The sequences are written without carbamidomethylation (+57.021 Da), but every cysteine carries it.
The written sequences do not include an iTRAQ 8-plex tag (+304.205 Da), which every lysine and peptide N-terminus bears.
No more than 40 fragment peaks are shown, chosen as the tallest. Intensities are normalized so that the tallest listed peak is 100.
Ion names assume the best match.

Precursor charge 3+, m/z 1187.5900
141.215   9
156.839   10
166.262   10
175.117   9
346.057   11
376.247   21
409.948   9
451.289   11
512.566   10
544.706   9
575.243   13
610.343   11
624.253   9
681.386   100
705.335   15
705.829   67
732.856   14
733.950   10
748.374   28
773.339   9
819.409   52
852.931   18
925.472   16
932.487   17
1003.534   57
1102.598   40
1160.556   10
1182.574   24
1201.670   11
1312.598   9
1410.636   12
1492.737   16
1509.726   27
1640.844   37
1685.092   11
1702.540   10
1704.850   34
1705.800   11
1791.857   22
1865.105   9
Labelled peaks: 175.117 -> y1 +R, 748.374 -> y6, 819.409 -> y7 +A, 932.487 -> y8 +I, 1003.534 -> y9 +A, 1102.598 -> y10 +V, 1201.670 -> y11 +V, 1492.737 -> y14 +GSM(ox), 1704.850 -> y16 +PD, 852.931 -> y16++, 1791.857 -> y17 +S, 376.247 -> b1 +A, 610.343 -> b3 +SF, 681.386 -> b4 +A, 925.472 -> b6 +PM(ox), 1182.574 -> b8 +EQ, 1410.636 -> b11 +GNG, 1509.726 -> b12 +V, 1640.844 -> y16-CH4SO
Match: ASFAPM(ox)EQGNGVFLSPDGSM(ox)VVAIASNCLVR (prob. 0.99)
Calculated mass: 3559.7416 Da | Error: +1.8 ppm | Share of listed intensity explained: 67% | Bond coverage: 17 of 30 | Taxon: Phaeodactylum tricornutum | Precursor neutral mass: 3559.748 Da

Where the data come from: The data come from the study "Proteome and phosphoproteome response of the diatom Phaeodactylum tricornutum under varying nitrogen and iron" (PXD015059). Sample organism: Phaeodactylum tricornutum. Recorded for this sample: material: cells. Proteolysis was carried out with trypsin. The mass spectrometer used for acquisition was LTQ Orbitrap Velos.